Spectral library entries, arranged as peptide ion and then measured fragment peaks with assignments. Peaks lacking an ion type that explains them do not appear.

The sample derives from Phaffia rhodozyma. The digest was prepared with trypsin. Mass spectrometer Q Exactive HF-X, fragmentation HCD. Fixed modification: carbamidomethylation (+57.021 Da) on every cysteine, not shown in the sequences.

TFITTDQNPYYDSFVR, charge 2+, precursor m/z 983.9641
120.081, int 602 <imm F>;
175.119, int 1477 <y1>;
185.092, int 518 <internal TT-18>;
187.144, int 363 <internal IT-28>;
203.103, int 427 <internal TT>;
215.139, int 1708 <internal IT>;
221.128, int 6802 <a2>;
244.093, int 436 <internal DQ>;
249.123, int 10000 <b2>;
274.187, int 495 <y2>;
344.197, int 513 <b3-18>;
345.140, int 339 <internal TDQ>;
358.135, int 339 <internal DQN>;
362.207, int 1958 <b3>;
421.255, int 561 <y3>;
431.213, int 496 <internal ITTD>;
445.244, int 789 <b4-18>;
446.187, int 555 <internal TTDQ>;
463.255, int 1016 <b4>;
508.288, int 3547 <y4>;
546.292, int 538 <b5-18>;
623.314, int 1893 <y5>;
786.378, int 1490 <y6>;
949.442, int 789 <y7>;
1046.494, int 9648 <y8>;
1143.513, int 365 <y9-17>;
1160.537, int 3152 <y9>;
1271.572, int 1031 <y10-17>;
1288.596, int 1613 <y10>;
1403.623, int 1777 <y11>;
1404.626, int 2000 <y11 13C>;
1504.670, int 1909 <y12>;
1505.673, int 2346 <y12 13C>;
1605.719, int 2408 <y13>;
1606.721, int 3071 <y13 13C>;
1718.801, int 369 <y14>;
1719.805, int 562 <y14 13C>
Match confidence: 99%

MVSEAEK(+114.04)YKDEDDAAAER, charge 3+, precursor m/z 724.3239
175.119, int 1318 <y1>;
189.087, int 447 <internal SE-28>;
203.121, int 10000 <a2>;
217.082, int 906 <internal SE>;
231.116, int 2622 <b2>;
288.118, int 462 <internal SEA>;
318.148, int 473 <b3>;
375.198, int 379 <y3>;
446.237, int 445 <y4>;
517.273, int 1541 <y5>;
632.299, int 757 <y6>;
747.326, int 615 <y7>;
762.850, int 1229 <y12^2>;
818.363, int 390 <y13-18^2>;
827.370, int 961 <y13^2>;
862.889, int 2039 <y14^2>;
876.370, int 820 <y8>;
918.406, int 344 <y15-18^2>;
927.409, int 761 <y15^2>;
961.921, int 532 <y16-18^2>;
962.421, int 716 <y16-17^2>;
970.926, int 8532 <y16^2>;
991.396, int 1574 <y9>;
1020.460, int 1330 <y17^2>;
1119.491, int 957 <y10>;
1282.554, int 1061 <y11>
Match confidence: 99%